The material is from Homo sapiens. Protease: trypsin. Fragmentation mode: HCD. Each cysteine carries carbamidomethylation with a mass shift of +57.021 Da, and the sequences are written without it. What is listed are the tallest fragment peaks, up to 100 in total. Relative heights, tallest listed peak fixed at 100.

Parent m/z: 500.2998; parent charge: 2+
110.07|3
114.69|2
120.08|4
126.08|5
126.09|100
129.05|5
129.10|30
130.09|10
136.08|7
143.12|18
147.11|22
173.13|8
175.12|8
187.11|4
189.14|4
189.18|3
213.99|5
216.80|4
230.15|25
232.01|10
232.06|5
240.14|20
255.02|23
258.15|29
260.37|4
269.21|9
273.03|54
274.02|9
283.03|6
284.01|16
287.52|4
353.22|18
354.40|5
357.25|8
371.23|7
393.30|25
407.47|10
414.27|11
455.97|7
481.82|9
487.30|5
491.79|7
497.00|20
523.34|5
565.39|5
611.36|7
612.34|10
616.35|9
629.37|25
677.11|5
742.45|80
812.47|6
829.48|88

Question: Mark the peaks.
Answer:
y1-18: 129.10
y1-17: 130.09
a1: 143.12
y1: 147.11
a2: 230.15
b2-18: 240.14
b2: 258.15
b3-18: 353.22
y3: 357.25
b3: 371.23
y4: 414.27
parent-17^2: 491.79
y6-18: 611.36
y6-17: 612.34
y6: 629.37
y7: 742.45
y8: 829.48

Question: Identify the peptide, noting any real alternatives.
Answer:
#1 [+42.0106]-KSIQSGPLK (98%)

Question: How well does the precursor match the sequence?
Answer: The theoretical m/z is 500.2953, which gives an error of +9.0 ppm.

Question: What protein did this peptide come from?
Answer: MICOS complex subunit MIC60 (IMMT, Q16891), residues 102 to 110.